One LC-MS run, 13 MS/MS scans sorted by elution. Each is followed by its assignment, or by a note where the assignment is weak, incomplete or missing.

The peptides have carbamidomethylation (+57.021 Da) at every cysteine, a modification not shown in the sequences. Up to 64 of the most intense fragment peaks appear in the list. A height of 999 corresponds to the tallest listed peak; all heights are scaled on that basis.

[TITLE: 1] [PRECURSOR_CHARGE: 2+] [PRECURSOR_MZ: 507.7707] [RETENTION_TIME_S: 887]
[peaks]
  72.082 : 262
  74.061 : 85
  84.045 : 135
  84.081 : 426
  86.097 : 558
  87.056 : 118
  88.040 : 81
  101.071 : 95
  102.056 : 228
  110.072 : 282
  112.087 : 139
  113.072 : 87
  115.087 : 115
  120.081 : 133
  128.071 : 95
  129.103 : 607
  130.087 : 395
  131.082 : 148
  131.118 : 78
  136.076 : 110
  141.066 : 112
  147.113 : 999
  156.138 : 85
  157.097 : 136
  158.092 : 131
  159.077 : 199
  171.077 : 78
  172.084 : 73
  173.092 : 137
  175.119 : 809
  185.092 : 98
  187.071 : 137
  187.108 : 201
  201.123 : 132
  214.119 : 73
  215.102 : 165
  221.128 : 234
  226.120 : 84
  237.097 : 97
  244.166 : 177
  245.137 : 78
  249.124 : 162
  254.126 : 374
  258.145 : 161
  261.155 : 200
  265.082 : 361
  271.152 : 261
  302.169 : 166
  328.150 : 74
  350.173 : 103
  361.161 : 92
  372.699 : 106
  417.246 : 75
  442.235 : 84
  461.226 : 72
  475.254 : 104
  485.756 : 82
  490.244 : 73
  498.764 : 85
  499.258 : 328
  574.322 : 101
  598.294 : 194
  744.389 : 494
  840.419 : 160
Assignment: NRPTEIER
Match confidence: 75%
Ions assigned:
| m/z | ion |
|---|---|
| 175.119 | y1 |
| 417.246 | y3 |
| 744.389 | y6 |
| 372.699 | y6++ |
| 271.152 | b2 |
| 598.294 | b5 |
| 840.419 | b7 |
| 158.092 | y1-NH3 |
| 442.235 | y7-NH3++ |
| 254.126 | b2-NH3 |
| 87.056 | a1 |
| 498.764 | parent-H2O++ |
| 499.258 | parent-NH3++ |
| 328.150 | PTE internal |
| 74.061 | Imm-T |
| 84.045 | Imm-E-H2O |
| 86.097 | Imm-L/I |
| 102.056 | Imm-E |
| 112.087 | Imm-R-NH3 |

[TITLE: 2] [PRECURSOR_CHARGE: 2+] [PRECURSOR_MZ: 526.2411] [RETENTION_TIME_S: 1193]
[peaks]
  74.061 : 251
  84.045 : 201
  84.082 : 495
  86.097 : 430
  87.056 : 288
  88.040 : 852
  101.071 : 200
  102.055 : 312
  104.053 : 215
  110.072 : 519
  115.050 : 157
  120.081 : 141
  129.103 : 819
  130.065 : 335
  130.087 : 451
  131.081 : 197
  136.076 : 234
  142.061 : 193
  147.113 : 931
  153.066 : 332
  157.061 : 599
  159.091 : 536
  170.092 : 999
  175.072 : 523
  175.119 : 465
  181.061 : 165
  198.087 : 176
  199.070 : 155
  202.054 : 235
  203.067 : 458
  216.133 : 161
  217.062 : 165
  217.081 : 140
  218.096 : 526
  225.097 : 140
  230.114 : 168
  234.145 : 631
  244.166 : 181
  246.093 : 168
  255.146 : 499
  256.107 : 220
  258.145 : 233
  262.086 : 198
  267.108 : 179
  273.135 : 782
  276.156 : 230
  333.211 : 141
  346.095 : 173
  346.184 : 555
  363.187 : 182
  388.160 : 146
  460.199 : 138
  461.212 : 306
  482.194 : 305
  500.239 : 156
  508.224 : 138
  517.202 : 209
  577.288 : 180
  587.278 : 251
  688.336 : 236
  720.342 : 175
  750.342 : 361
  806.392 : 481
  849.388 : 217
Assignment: NMTQDEVSK
Match confidence: 99%
Ions assigned:
| m/z | ion |
|---|---|
| 147.113 | y1 |
| 234.145 | y2 |
| 333.211 | y3 |
| 577.288 | y5 |
| 806.392 | y7 |
| 246.093 | b2 |
| 129.103 | y1-H2O |
| 130.087 | y1-NH3 |
| 216.133 | y2-H2O |
| 87.056 | a1 |
| 218.096 | a2 |
| 74.061 | Imm-T |
| 84.045 | Imm-E-H2O |
| 84.082 | Imm-K-NH3 |
| 88.040 | Imm-D |
| 101.071 | Imm-Q |
| 102.055 | Imm-E |
| 104.053 | Imm-M |

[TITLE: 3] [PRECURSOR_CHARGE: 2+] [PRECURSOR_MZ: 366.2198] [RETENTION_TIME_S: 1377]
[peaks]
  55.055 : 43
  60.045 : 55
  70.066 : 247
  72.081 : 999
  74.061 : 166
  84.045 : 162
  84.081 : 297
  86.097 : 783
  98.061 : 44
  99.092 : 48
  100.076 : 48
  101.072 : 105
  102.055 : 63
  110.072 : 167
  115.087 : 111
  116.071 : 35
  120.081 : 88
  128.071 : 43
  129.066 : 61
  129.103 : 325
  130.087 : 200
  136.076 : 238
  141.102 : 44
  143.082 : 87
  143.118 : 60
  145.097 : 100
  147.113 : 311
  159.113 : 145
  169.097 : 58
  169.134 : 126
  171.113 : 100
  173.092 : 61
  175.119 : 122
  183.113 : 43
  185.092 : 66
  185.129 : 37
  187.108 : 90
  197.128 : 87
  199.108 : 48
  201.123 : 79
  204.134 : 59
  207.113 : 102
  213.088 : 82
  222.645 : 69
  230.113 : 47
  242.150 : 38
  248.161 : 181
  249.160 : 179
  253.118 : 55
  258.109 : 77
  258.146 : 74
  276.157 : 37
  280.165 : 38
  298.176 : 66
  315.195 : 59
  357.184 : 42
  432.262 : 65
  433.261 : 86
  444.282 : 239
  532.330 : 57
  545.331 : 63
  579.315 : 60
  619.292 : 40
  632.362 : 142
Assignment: VSTPVTK
Match confidence: 95%
Ions assigned:
| m/z | ion |
|---|---|
| 147.113 | y1 |
| 248.161 | y2 |
| 444.282 | y4 |
| 222.645 | y4++ |
| 545.331 | y5 |
| 632.362 | y6 |
| 187.108 | b2 |
| 129.103 | y1-H2O |
| 130.087 | y1-NH3 |
| 169.097 | b2-H2O |
| 159.113 | a2 |
| 280.165 | TPV-H2O internal |
| 298.176 | TPV internal |
| 60.045 | Imm-S |
| 70.066 | Imm-P |
| 72.081 | Imm-V |
| 74.061 | Imm-T |
| 84.081 | Imm-K-NH3 |

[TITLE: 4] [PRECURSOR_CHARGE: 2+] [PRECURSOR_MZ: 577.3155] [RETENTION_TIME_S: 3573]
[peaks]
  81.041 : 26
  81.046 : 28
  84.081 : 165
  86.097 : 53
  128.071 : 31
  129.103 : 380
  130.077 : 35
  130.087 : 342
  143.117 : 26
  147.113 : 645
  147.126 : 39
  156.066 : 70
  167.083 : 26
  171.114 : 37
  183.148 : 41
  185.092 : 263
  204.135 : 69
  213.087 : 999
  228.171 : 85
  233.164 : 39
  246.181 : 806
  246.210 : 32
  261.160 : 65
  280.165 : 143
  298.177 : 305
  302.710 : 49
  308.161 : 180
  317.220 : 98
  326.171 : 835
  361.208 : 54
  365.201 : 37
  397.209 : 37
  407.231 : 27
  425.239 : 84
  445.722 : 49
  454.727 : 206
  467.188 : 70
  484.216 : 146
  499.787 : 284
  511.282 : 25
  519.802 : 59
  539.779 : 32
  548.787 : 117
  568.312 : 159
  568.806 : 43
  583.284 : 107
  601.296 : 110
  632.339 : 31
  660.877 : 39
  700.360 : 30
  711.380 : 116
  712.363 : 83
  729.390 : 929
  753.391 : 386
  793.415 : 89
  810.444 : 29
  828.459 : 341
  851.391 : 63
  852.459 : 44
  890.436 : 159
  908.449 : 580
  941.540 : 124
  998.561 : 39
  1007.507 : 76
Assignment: DPIVPTNVNGK
Match confidence: 75%
Ions assigned:
| m/z | ion |
|---|---|
| 147.113 | y1 |
| 204.135 | y2 |
| 632.339 | y6 |
| 729.390 | y7 |
| 365.201 | y7++ |
| 828.459 | y8 |
| 941.540 | y9 |
| 519.802 | y10++ |
| 213.087 | b2 |
| 326.171 | b3 |
| 425.239 | b4 |
| 1007.507 | b10 |
| 129.103 | y1-H2O |
| 130.087 | y1-NH3 |
| 711.380 | y7-H2O |
| 712.363 | y7-NH3 |
| 810.444 | y8-H2O |
| 308.161 | b3-H2O |
| 407.231 | b4-H2O |
| 185.092 | a2 |
| 298.177 | a3 |
| 568.312 | parent-H2O++ |
| 568.806 | parent-NH3++ |
| 583.284 | PTNVNG internal |
| 84.081 | Imm-K-NH3 |
| 86.097 | Imm-L/I |

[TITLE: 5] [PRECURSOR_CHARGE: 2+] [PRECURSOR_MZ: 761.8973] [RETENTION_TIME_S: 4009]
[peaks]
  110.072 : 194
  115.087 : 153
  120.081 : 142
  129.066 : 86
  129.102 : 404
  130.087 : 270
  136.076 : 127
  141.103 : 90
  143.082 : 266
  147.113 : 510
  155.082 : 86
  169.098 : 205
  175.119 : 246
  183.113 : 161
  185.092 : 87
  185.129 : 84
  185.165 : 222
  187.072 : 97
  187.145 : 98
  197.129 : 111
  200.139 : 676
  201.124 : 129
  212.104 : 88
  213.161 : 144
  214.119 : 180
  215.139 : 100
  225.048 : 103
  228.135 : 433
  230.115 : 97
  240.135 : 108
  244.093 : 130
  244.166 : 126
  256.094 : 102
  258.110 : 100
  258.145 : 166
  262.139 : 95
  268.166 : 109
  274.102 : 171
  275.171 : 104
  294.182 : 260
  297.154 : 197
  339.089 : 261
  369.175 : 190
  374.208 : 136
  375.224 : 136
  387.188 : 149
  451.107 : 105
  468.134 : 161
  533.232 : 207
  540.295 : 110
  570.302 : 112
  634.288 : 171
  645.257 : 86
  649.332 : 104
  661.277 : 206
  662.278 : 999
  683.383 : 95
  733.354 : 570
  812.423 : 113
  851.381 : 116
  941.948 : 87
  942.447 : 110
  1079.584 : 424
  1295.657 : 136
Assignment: NLSEPAVELTGHQK
Match confidence: 99%
Ions assigned:
| m/z | ion |
|---|---|
| 147.113 | y1 |
| 275.171 | y2 |
| 570.302 | y5 |
| 683.383 | y6 |
| 812.423 | y7 |
| 1079.584 | y10 |
| 540.295 | y10++ |
| 1295.657 | y12 |
| 228.135 | b2 |
| 129.102 | y1-H2O |
| 130.087 | y1-NH3 |
| 258.145 | y2-NH3 |
| 297.154 | b3-H2O |
| 200.139 | a2 |
| 268.166 | PAV internal |
| 110.072 | Imm-H |

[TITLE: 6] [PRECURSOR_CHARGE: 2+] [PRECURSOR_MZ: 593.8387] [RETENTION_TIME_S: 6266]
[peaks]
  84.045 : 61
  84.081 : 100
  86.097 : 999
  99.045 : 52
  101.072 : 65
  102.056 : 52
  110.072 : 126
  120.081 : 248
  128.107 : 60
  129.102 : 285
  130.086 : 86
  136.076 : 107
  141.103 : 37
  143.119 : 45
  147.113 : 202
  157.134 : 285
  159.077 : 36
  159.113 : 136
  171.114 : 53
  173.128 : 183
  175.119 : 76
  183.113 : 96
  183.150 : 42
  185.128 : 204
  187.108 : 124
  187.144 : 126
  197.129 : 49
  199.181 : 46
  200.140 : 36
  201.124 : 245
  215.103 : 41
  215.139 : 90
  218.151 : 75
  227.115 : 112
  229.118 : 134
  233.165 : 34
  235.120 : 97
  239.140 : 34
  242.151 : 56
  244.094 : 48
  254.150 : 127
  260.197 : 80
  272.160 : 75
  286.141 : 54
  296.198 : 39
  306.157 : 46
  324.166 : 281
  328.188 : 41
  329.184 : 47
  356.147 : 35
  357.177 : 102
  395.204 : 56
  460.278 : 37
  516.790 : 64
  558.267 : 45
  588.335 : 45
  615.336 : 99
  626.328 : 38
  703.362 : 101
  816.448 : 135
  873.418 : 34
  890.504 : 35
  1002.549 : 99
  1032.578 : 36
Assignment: LASVIDQLEAK
Match confidence: 99%
Ions assigned:
| m/z | ion |
|---|---|
| 147.113 | y1 |
| 218.151 | y2 |
| 460.278 | y4 |
| 588.335 | y5 |
| 703.362 | y6 |
| 816.448 | y7 |
| 1002.549 | y9 |
| 185.128 | b2 |
| 272.160 | b3 |
| 129.102 | y1-H2O |
| 130.086 | y1-NH3 |
| 200.140 | y2-H2O |
| 201.124 | y2-NH3 |
| 329.184 | y3-H2O |
| 254.150 | b3-H2O |
| 157.134 | a2 |
| 159.077 | AS internal |
| 159.113 | SV-CO internal |
| 187.108 | SV internal |
| 229.118 | ID internal |
| 242.151 | QL internal |
| 244.094 | DQ internal |
| 328.188 | VID internal |
| 357.177 | IDQ internal |
| 84.045 | Imm-E-H2O |
| 84.081 | Imm-K-NH3 |
| 86.097 | Imm-L/I |
| 101.072 | Imm-Q |
| 102.056 | Imm-E |

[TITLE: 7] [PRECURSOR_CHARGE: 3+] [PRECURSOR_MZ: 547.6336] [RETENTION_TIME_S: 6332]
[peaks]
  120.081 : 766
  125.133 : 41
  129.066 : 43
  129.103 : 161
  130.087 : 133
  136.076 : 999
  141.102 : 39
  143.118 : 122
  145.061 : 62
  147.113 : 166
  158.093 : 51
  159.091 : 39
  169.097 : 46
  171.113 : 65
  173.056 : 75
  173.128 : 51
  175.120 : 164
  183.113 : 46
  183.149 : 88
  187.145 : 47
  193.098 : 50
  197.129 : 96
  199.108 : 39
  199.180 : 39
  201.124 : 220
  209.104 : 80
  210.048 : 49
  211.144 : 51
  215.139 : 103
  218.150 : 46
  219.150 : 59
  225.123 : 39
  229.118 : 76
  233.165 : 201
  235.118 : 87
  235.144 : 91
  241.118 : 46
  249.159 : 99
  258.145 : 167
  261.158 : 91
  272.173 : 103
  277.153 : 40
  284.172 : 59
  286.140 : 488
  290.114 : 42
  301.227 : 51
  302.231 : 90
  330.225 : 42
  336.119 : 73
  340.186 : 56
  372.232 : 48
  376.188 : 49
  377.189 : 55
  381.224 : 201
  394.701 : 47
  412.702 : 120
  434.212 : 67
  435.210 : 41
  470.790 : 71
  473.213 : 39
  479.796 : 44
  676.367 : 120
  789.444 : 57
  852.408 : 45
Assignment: DGYLYAHTILLPHK
Match confidence: 90%
Ions assigned:
| m/z | ion |
|---|---|
| 147.113 | y1 |
| 284.172 | y2 |
| 381.224 | y3 |
| 479.796 | y8++ |
| 173.056 | b2 |
| 336.119 | b3 |
| 129.103 | y1-H2O |
| 130.087 | y1-NH3 |
| 470.790 | y8-H2O++ |
| 145.061 | a2 |
| 473.213 | YAHT internal |
| 136.076 | Imm-Y |

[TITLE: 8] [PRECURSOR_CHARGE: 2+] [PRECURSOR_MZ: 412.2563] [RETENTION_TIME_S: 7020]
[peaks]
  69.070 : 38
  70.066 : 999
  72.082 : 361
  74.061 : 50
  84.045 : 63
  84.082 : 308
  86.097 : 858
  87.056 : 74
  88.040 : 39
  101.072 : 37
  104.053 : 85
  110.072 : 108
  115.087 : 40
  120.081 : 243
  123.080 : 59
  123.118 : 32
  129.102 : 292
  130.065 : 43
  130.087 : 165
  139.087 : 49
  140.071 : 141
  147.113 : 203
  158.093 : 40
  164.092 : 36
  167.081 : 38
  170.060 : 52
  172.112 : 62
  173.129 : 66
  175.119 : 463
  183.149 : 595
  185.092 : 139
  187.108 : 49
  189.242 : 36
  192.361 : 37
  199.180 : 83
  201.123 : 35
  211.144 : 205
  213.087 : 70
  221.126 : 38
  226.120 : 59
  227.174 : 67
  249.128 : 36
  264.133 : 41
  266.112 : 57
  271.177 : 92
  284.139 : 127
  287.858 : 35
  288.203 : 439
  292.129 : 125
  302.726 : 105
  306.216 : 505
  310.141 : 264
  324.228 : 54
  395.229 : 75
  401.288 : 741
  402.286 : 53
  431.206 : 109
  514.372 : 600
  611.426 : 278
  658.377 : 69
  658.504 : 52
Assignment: (pyro)-QTPLLIR
Match confidence: 98%
Ions assigned:
| m/z | ion |
|---|---|
| 175.119 | y1 |
| 288.203 | y2 |
| 401.288 | y3 |
| 514.372 | y4 |
| 611.426 | y5 |
| 306.216 | y5++ |
| 213.087 | b2 |
| 310.141 | b3 |
| 158.093 | y1-NH3 |
| 271.177 | y2-NH3 |
| 292.129 | b3-H2O |
| 84.045 | a1 |
| 185.092 | a2 |
| 183.149 | PL-CO internal |
| 199.180 | LL-CO internal |
| 211.144 | PL internal |
| 227.174 | LL internal |
| 324.228 | PLL internal |
| 70.066 | Imm-P |
| 74.061 | Imm-T |
| 86.097 | Imm-L/I |
| 101.072 | Imm-Q |

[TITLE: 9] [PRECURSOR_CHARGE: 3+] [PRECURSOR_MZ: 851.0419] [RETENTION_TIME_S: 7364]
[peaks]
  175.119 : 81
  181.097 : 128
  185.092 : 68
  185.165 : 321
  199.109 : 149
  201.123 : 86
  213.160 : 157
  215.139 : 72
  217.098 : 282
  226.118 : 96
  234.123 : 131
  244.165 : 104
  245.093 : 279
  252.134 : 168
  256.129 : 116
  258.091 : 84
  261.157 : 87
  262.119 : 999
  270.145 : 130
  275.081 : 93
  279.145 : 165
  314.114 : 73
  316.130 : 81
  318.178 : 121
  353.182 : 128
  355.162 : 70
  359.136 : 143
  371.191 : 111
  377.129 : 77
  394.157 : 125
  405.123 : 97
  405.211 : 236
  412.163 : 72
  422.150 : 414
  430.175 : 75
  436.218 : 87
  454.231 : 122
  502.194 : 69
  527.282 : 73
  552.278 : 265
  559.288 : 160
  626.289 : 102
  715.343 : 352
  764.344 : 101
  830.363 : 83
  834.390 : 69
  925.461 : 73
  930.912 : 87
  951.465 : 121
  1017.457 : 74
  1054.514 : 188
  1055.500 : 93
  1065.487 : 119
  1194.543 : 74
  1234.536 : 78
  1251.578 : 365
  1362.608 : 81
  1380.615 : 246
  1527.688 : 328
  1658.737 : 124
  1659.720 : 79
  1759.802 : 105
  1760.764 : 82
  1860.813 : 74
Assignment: FNCPTATTMFEGNEVHYFSGNK
Match confidence: 99%
Ions assigned:
| m/z | ion |
|---|---|
| 261.157 | y2 |
| 318.178 | y3 |
| 405.211 | y4 |
| 552.278 | y5 |
| 715.343 | y6 |
| 951.465 | y8 |
| 1194.543 | y10 |
| 1251.578 | y11 |
| 626.289 | y11++ |
| 1380.615 | y12 |
| 1527.688 | y13 |
| 764.344 | y13++ |
| 1658.737 | y14 |
| 1759.802 | y15 |
| 1860.813 | y16 |
| 930.912 | y16++ |
| 1065.487 | y19++ |
| 262.119 | b2 |
| 422.150 | b3 |
| 834.390 | y7-H2O |
| 1234.536 | y11-NH3 |
| 1362.608 | y12-H2O |
| 245.093 | b2-NH3 |
| 405.123 | b3-NH3 |
| 234.123 | a2 |
| 394.157 | a3 |
| 181.097 | PT-H2O internal |
| 199.109 | PT internal |
| 252.134 | PTA-H2O internal |
| 258.091 | CP internal |
| 270.145 | PTA internal |
| 275.081 | NC internal |
| 359.136 | CPT internal |
| 371.191 | PTAT internal |
| 430.175 | CPTA internal |

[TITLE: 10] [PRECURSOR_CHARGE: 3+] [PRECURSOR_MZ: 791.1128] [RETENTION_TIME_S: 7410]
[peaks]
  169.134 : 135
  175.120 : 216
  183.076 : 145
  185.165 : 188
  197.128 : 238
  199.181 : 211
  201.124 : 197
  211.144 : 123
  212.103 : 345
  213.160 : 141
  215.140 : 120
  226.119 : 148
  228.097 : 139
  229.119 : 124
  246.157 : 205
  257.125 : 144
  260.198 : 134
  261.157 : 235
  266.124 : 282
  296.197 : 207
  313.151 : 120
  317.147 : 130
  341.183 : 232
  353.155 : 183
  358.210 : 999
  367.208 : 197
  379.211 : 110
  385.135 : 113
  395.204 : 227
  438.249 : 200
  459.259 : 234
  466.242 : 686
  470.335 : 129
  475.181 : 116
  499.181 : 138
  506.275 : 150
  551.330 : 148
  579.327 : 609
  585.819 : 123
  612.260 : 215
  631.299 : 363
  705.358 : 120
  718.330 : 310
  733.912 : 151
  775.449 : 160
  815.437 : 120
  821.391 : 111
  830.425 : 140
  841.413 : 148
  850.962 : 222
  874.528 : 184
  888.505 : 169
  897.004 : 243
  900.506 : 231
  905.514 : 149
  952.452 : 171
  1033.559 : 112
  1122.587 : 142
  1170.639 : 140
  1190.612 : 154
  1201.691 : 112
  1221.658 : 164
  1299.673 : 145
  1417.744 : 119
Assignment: LSGHALPVVVVEHQYAVLTPNK
Match confidence: 99%
Ions assigned:
| m/z | ion |
|---|---|
| 261.157 | y2 |
| 358.210 | y3 |
| 459.259 | y4 |
| 905.514 | y8 |
| 1033.559 | y9 |
| 1170.639 | y10 |
| 585.819 | y10++ |
| 1299.673 | y11 |
| 897.004 | y16++ |
| 201.124 | b2 |
| 395.204 | b4 |
| 466.242 | b5 |
| 579.327 | b6 |
| 775.449 | b8 |
| 874.528 | b9 |
| 1201.691 | b12 |
| 733.912 | b14++ |
| 815.437 | b15++ |
| 850.962 | b16++ |
| 900.506 | b17++ |
| 341.183 | y3-NH3 |
| 367.208 | a4 |
| 438.249 | a5 |
| 551.330 | a6 |
| 169.134 | PV-CO internal |
| 185.165 | VL-CO internal |
| 197.128 | PV internal |
| 211.144 | LP internal |
| 212.103 | PN internal |
| 213.160 | VL internal |
| 215.140 | LT internal |
| 229.119 | VE internal |
| 266.124 | HQ internal |
| 296.197 | PVV internal |
| 313.151 | TPN internal |
| 379.211 | GHAL internal |

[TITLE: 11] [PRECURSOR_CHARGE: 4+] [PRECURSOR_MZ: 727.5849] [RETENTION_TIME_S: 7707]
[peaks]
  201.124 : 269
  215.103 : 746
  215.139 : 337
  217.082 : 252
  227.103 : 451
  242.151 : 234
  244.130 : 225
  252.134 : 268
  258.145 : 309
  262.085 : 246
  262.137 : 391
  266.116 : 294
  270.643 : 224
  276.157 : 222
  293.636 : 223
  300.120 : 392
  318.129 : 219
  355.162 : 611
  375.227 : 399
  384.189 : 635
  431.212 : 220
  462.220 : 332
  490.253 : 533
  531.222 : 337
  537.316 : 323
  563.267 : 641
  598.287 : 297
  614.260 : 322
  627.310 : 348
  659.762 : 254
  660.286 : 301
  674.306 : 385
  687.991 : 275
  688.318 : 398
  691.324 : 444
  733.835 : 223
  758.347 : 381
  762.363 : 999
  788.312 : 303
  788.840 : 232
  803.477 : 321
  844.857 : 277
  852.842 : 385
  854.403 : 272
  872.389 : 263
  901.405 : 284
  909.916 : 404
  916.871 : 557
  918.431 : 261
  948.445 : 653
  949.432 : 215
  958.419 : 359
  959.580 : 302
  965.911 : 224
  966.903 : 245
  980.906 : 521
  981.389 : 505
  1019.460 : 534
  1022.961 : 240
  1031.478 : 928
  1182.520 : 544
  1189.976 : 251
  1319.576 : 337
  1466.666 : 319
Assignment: VDPTANM(ox)TPEQLQFHYFNMHDLDK
Match confidence: 99%
Ions assigned:
| m/z | ion |
|---|---|
| 262.137 | y2 |
| 375.227 | y3 |
| 490.253 | y4 |
| 627.310 | y5 |
| 758.347 | y6 |
| 872.389 | y7 |
| 1019.460 | y8 |
| 1182.520 | y9 |
| 1319.576 | y10 |
| 660.286 | y10++ |
| 1466.666 | y11 |
| 733.835 | y11++ |
| 854.403 | y13++ |
| 918.431 | y14++ |
| 1031.478 | y16++ |
| 687.991 | y16+++ |
| 215.103 | b2 |
| 598.287 | b6 |
| 244.130 | y2-H2O |
| 788.840 | y12-H2O++ |
| 909.916 | y14-NH3++ |
| 1022.961 | y16-NH3++ |
| 355.162 | PEQ internal |
| 384.189 | PTAN internal |
| 531.222 | PTANM(ox) internal |

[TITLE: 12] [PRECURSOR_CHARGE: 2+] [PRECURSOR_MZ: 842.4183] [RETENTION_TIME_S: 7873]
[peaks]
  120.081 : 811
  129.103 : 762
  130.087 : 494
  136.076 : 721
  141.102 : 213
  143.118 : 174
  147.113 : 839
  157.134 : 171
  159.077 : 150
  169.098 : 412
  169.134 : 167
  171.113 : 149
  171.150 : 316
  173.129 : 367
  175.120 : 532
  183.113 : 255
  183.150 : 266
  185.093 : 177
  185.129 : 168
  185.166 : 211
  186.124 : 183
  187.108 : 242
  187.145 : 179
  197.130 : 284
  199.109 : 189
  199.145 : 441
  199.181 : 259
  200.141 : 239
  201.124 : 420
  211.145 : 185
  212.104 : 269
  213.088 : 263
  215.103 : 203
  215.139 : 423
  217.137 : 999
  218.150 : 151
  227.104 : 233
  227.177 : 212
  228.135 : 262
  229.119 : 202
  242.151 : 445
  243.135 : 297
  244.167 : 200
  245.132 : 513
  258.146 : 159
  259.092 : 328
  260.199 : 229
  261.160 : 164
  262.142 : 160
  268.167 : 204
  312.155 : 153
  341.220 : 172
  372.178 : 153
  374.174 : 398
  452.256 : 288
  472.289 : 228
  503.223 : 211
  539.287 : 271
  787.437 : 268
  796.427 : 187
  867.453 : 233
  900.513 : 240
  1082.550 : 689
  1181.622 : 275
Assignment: MLEEVGSAASAVSSFAK
Match confidence: 99%
Ions assigned:
| m/z | ion |
|---|---|
| 147.113 | y1 |
| 218.150 | y2 |
| 452.256 | y4 |
| 539.287 | y5 |
| 796.427 | y8 |
| 867.453 | y9 |
| 1082.550 | y12 |
| 1181.622 | y13 |
| 245.132 | b2 |
| 374.174 | b3 |
| 503.223 | b4 |
| 129.103 | y1-H2O |
| 130.087 | y1-NH3 |
| 200.141 | y2-H2O |
| 201.124 | y2-NH3 |
| 217.137 | a2 |
| 258.146 | SAV internal |
| 372.178 | LEE internal |
| 120.081 | Imm-F |

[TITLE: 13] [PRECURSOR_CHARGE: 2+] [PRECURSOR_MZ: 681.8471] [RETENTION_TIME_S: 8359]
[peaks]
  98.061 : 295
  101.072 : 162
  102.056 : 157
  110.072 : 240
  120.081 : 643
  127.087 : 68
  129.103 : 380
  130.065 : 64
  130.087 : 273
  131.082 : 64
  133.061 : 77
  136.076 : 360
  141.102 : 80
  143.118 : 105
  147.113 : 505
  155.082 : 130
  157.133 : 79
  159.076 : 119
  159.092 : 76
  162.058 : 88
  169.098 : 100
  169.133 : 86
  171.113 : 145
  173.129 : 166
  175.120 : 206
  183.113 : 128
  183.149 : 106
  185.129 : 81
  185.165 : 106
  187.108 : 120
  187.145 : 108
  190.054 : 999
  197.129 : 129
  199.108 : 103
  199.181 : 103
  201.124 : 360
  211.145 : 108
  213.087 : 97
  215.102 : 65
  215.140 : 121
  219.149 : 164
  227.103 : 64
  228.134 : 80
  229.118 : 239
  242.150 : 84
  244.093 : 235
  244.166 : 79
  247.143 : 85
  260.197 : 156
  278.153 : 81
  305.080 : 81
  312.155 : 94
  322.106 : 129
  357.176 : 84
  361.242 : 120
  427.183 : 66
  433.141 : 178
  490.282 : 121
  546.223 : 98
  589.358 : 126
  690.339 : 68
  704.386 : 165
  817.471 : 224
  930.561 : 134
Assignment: (ac)-M(ox)DQLLDVETLK
Match confidence: 99%
Ions assigned:
| m/z | ion |
|---|---|
| 147.113 | y1 |
| 260.197 | y2 |
| 361.242 | y3 |
| 490.282 | y4 |
| 589.358 | y5 |
| 704.386 | y6 |
| 817.471 | y7 |
| 930.561 | y8 |
| 190.054 | b1 |
| 305.080 | b2 |
| 433.141 | b3 |
| 546.223 | b4 |
| 129.103 | y1-H2O |
| 130.087 | y1-NH3 |
| 162.058 | a1 |
| 357.176 | DQL internal |
| 101.072 | Imm-Q |
| 102.056 | Imm-E |

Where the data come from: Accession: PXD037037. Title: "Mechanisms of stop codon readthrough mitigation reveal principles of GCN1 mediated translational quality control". The study covers Caenorhabditis elegans and Homo sapiens. Proteolytic enzyme: trypsin. Fragment spectra were generated by HCD and measured on Q Exactive HF.